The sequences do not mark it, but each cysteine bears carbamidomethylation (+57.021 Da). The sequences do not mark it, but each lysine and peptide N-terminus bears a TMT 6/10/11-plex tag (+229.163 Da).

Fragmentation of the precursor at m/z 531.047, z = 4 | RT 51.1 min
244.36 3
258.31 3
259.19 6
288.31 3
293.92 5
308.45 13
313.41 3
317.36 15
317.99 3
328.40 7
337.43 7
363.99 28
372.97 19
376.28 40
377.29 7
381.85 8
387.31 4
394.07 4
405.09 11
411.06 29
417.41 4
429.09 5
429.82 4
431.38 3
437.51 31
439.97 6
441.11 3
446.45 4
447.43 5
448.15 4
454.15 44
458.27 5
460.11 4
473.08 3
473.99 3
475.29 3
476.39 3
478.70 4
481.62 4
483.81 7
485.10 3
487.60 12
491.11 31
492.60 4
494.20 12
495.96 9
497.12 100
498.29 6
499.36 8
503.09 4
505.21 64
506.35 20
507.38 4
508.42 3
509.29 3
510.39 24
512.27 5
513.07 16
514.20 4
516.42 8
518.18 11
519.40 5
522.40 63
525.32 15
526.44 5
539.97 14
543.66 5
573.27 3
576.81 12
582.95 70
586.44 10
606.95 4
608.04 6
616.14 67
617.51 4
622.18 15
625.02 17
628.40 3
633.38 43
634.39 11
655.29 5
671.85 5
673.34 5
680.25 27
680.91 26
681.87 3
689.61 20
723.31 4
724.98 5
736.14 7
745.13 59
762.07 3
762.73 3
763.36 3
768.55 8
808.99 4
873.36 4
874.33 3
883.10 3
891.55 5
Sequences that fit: {"DLQSAEKEEQEK": "99%"}
Elemental formula: C82[13C]12H156N19[15N]3O32 | Calculated mass: 2120.1570 Da | Share of listed intensity explained: 34% | Backbone bonds with an ion: 9 of 11 | Observed mass: 2120.159 Da
Fragment ions:
376.28,y1
505.21,y2
633.38,y3
891.55,y5
625.02,y6 2+
689.61,y7 2+
458.27,b2
586.44,b3
673.34,b4
437.51,b6 2+
616.14,b7 2+
745.13,b9 2+
317.36,y3 2+ or a1
680.25,b8 2+ or y7-H2O 2+
377.29,y1 M+1
506.35,y2 M+1
634.39,y3 M+1

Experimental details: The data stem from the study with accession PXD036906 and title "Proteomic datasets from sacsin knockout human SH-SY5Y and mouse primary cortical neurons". Biological source: Mus musculus. The enzyme used for digestion was trypsin. For these spectra the fragmentation method was CID. Expect fragment mass errors of up to 0.5 m/z.